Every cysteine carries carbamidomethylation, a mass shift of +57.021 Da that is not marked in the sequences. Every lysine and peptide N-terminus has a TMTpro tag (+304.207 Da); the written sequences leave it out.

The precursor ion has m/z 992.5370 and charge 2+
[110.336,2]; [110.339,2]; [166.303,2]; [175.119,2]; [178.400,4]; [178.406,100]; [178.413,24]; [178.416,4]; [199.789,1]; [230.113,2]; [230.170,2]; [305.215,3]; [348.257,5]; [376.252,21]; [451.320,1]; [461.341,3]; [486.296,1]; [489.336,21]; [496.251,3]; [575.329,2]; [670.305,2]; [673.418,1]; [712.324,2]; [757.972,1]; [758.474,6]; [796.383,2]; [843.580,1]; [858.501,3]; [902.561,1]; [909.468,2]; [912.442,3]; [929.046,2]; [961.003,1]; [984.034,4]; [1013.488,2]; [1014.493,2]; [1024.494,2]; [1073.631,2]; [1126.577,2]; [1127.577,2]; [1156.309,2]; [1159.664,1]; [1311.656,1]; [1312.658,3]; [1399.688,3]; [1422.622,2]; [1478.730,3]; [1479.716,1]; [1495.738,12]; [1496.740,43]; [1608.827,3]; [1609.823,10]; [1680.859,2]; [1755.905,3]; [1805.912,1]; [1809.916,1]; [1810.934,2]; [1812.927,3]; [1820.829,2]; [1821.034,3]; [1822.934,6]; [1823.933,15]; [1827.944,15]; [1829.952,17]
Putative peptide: ALPSGQLTSLSEYASR
Conf.: 99%
Alternative assignments: none in contention
Chemical formula: C80[13C]7H143N21[15N]2O29; Intensity explained: 23%; Cleavages seen: 10 of 15; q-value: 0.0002; Protein match: Heat shock protein 75 kDa, mitochondrial (TRAP1, Q12931); Taxon: Homo sapiens; Observed mass: 1983.059 Da; Peptide ends: one end was not made by the enzyme
What each peak is: y1 at 175.119, tag ion at 305.215, a1 at 348.257, b1 at 376.252, a2 at 461.341, b2 at 489.336, y4 at 496.251, b4 at 673.418, y6 at 712.324, b6 at 858.501, y8 at 912.442, y9 at 1013.488, y9 isotope at 1014.493, y10 at 1126.577, y10 isotope at 1127.577, b9 at 1159.664, y12 at 1311.656, y14 at 1495.738, y15 at 1608.827

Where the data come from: This sample is of Homo sapiens origin. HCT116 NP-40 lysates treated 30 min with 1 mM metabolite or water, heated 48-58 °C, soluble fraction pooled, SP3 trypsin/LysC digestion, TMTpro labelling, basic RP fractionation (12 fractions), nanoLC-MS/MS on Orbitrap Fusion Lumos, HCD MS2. Conditions of this sample: strain: HCT116; material: cell lysate; extract: soluble fraction after 48-58 °C heat gradient; multiplexed treatments: water control, O-acetyl-ADP-ribose, ADP-ribose, nicotinamide, NAD, AMP (1 mM each). For digestion, trypsin was used. Acquired on Orbitrap Fusion Lumos with HCD.